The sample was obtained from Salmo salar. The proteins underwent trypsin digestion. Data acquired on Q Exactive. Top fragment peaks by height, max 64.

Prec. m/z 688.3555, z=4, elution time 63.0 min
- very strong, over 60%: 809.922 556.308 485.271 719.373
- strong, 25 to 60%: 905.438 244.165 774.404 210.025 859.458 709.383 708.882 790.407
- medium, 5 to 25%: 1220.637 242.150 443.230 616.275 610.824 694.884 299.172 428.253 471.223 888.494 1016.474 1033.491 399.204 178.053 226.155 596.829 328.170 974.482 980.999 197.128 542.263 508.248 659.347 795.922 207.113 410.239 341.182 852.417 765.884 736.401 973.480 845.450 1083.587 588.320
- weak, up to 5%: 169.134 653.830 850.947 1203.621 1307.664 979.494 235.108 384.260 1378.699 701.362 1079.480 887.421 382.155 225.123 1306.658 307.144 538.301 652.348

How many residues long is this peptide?
The peptide has 26 residues.

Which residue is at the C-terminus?
Lysine, symbol K.

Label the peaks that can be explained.
  169.134 PV-CO internal
  197.128 PV internal
  207.113 AY-CO internal
  225.123 b_2-NH3
  226.155 y_2-H2O
  235.108 AY internal
  242.150 b_2
  244.165 y_2
  299.172 b_3
  328.170 PVM internal
  399.204 PVMA internal
  410.239 y_4-H2O
  428.253 y_4
  485.271 y_5
  508.248 y_10-H2O 2+
  538.301 y_6-H2O
  556.308 y_6
  610.824 b_11 2+
  659.347 b_12 2+
  701.362 y_7-H2O
  708.882 b_13 2+
  709.383 b_13 2+ isotope
  719.373 y_7
  765.884 y_15 2+
  774.404 b_14 2+
  790.407 y_8
  809.922 b_15 2+
  850.947 b_16-NH3 2+
  859.458 b_16 2+
  887.421 y_9-H2O
  905.438 y_9
  980.999 b_18 2+
  1016.474 y_10-NH3
  1033.491 y_10
  1083.587 b_10
  1220.637 b_11

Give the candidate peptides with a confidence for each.
LQGLKDQVNSHPVMAVQDAYAGPSPK (99%)

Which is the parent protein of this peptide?
Inter-alpha-trypsin inhibitor heavy chain H3 isoform X1 (LOC106565161, A0A1S3L906), residues 609 to 634.

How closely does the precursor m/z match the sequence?
Compared with the calculated m/z (688.3537), the error amounts to +2.6 ppm.

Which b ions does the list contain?
b2, b3, b10, b11, b12, b13, b14, b15, b16 and b18.